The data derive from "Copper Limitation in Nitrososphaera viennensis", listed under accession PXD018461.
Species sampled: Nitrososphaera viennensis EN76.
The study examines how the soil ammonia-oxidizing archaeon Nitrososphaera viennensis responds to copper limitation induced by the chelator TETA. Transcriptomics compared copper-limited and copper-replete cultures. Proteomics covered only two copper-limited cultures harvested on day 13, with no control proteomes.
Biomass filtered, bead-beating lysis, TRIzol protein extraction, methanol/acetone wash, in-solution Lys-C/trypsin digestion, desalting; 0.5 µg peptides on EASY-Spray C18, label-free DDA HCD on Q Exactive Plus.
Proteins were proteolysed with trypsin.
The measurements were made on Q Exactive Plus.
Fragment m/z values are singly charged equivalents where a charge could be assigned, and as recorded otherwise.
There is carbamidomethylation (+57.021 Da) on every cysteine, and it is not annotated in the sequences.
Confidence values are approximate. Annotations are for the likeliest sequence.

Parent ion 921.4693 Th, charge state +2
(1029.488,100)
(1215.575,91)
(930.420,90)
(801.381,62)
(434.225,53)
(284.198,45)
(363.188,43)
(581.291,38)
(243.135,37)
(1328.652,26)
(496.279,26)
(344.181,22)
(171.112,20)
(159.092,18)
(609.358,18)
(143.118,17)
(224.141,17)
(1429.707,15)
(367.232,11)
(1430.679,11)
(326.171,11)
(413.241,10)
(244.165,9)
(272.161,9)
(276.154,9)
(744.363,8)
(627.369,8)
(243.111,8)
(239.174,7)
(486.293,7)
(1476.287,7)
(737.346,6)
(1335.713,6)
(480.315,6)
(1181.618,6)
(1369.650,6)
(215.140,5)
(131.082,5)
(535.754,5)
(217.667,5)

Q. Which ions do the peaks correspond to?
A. y2 +EK 276.154; y3 +S 363.188; y4 +A 434.225; y5 +F 581.291; y6 +Y 744.363; y7 +G 801.381; y8 +E 930.420; y9 +V 1029.488; y10 +W 1215.575; y11 +L 1328.652; y12 +T 1429.707; b2 +GL 171.112; b3 +L 284.198; b4 +E 413.241; b6 +TL 627.369; b5-H2O 496.279; b6-H2O 609.358; a2 143.118; internal-TL 215.140; internal-LE 243.135; internal-LET-H2O 326.171; internal-LET 344.181; immonium W 159.092

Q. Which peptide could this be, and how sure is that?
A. {"GLLETLWVEGYFASEK": "99%"}

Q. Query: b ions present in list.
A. b2, b3, b4 and b6.

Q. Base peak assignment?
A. m/z 1029.488 corresponds to y9, i.e. the last 9 residues (VEGYFASEK), charge 1+.

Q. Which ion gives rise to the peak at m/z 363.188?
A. Peak m/z 363.188 -> y3: the last 3 residues (SEK), charge 1+.